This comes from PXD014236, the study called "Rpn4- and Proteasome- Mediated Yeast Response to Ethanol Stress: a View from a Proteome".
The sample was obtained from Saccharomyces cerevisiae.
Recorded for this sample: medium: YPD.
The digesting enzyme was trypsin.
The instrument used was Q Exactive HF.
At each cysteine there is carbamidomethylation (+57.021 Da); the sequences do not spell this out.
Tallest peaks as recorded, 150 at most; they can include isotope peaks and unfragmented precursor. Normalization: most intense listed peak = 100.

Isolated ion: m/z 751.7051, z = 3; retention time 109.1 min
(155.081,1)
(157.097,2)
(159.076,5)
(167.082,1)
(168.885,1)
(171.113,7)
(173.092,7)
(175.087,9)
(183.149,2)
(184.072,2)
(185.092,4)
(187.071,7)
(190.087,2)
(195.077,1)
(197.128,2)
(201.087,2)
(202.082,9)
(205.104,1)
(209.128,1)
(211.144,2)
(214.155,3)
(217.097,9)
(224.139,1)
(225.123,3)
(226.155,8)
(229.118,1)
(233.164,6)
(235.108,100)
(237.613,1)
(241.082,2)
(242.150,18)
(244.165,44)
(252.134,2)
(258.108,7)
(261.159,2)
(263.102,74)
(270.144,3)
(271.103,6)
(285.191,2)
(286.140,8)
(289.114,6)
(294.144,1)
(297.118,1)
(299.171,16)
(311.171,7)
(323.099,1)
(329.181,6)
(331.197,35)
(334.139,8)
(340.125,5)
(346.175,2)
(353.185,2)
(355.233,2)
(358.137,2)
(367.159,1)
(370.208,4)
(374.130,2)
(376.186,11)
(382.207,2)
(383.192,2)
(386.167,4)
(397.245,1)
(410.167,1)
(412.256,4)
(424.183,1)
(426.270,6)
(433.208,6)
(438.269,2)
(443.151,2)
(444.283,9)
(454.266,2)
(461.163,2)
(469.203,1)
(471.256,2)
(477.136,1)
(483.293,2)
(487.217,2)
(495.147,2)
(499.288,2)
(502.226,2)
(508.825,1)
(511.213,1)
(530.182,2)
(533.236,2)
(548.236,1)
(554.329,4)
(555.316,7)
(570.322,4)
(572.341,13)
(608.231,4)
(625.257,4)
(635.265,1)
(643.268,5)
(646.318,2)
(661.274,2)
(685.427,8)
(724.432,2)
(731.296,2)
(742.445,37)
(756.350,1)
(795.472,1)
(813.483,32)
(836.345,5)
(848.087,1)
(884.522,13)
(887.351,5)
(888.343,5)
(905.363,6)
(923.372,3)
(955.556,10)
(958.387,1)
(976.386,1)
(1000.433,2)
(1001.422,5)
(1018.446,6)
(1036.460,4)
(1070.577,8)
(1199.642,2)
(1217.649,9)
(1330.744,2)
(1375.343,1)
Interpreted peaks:
  244.165 y2
  331.197 y3
  444.283 y4
  572.341 y5
  685.427 y6
  742.445 y7
  813.483 y8
  884.522 y9
  955.556 y10
  1070.577 y11
  1217.649 y12
  1330.744 y13
  263.102 b2
  376.186 b3
  433.208 b4
  548.236 b5
  635.265 b6
  836.345 b8
  923.372 b9
  1036.460 b10
  226.155 y2-H2O
  157.097 y3-H2O++
  426.270 y4-H2O
  554.329 y5-H2O
  555.316 y5-NH3
  724.432 y7-H2O
  795.472 y8-H2O
  1199.642 y12-H2O
  731.296 b7-H2O
  905.363 b9-H2O
  1018.446 b10-H2O
  235.108 a2
  159.076 internal-DA-CO
  167.082 internal-SP-H2O
  171.113 internal-LG
  184.072 internal-SN-H2O
  185.092 internal-SP
  187.071 internal-DA
  202.082 internal-SN
  214.155 internal-IQ-CO
  233.164 internal-FL-CO
  242.150 internal-IQ
  258.108 internal-DAA
  261.159 internal-FL
  271.103 internal-SNS-H2O
  286.140 internal-LGD
  289.114 internal-SNS
  299.171 internal-GIQ
  311.171 internal-QLS-H2O
  329.181 internal-QLS
  334.139 internal-FDA
  355.233 internal-IQL
  370.208 internal-AGIQ
  374.130 internal-GDSN
  412.256 internal-GIQL
Top candidate: DFLGDSNSSIFDAAAGIQLSPK (secure, 99%)
Modified residues: none; Formula: C99H153N25O35; Theoretical neutral mass: 2252.0961 Da; Explained intensity: 80%; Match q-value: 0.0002